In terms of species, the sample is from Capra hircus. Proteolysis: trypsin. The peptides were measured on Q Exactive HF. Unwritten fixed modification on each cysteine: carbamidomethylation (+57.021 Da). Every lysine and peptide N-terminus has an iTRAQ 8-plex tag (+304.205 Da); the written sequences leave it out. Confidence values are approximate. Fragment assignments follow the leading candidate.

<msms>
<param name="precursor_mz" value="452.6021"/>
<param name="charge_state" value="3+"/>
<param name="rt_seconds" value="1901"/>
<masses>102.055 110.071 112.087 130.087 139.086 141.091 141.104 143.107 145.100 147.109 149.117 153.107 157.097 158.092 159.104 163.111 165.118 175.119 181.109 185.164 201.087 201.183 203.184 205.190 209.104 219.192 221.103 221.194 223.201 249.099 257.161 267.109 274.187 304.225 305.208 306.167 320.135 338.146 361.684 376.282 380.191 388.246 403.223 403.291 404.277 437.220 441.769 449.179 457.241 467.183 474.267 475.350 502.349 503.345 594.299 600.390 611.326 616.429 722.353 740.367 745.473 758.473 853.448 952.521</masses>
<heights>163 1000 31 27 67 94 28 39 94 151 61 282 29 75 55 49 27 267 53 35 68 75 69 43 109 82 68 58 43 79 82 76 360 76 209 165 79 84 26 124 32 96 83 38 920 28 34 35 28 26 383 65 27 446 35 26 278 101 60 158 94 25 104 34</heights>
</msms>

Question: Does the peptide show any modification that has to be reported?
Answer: Modifications to report: none.

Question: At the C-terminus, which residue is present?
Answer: R (arginine).

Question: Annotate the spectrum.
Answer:
| m/z | ion |
|---|---|
| 110.071 | imm H |
| 404.277 | b(1) |
| 503.345 | b(2) |
| 474.267 | y(4) |
| 274.187 | y(2) |
| 611.326 | y(5) |
| 175.119 | y(1) |
| 306.167 | y(5) 2+ |
| 102.055 | imm E |
| 740.367 | y(6) |
| 376.282 | a(1) |
| 209.104 | internal HA |
| 853.448 | y(7) |
| 616.429 | b(3) |
| 745.473 | b(4) |
| 338.146 | internal EHA |
| 403.223 | y(3) |
| 257.161 | y(2)-NH3 |
| 249.099 | internal EH-H2O |
| 320.135 | internal EHA-H2O |
| 267.109 | internal EH |
| 158.092 | y(1)-NH3 |
| 201.087 | internal AE |
| 475.350 | a(2) |
| 722.353 | y(6)-H2O |
| 181.109 | internal HA-CO |
| 594.299 | y(5)-NH3 |
| 952.521 | y(8) |
| 441.769 | b(5) 2+ |
| 380.191 | internal LEH |
| 112.087 | imm R-NH3 |
| 457.241 | y(4)-NH3 |
| 361.684 | y(6)-H2O 2+ |
| 467.183 | internal EHAE |

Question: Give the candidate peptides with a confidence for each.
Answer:
#1 VVLEHAEVR [confident, 99%]

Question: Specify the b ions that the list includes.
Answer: b1, b2, b3, b4 and b5.